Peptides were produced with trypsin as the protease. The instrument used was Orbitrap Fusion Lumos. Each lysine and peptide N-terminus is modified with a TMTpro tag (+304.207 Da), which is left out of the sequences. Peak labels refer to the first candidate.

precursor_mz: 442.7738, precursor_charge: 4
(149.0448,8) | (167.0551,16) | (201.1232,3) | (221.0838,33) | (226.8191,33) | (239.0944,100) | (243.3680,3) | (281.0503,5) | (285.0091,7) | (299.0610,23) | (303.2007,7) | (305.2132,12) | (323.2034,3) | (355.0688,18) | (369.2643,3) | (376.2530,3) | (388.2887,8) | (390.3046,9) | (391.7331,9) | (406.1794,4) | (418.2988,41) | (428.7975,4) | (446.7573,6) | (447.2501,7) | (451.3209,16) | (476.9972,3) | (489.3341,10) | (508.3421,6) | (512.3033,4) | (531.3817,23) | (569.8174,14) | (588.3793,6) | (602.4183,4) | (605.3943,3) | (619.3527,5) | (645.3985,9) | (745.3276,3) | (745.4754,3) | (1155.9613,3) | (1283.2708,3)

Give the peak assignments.
418.2988	b1
531.3817	b2
451.3209	y1
569.8174	y7++
305.2132	intact tag
645.3985	y3
391.7331	y4++
390.3046	a1
447.2501	y5-NH3++
588.3793	y2
619.3527	y8++
512.3033	y6++
745.4754	b4
323.2034	y3++

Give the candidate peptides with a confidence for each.
LLVDIQHGHK
Confidence in the match: 99%
Alternatives: none found

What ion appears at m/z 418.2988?
Identity of m/z 418.2988: b1 - the first residue (L), charge 1+.

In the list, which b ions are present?
b1, b2 and b4.

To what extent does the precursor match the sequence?
Theory gives m/z 442.7736; the error is then +0.5 ppm.

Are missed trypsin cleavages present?
No site was missed.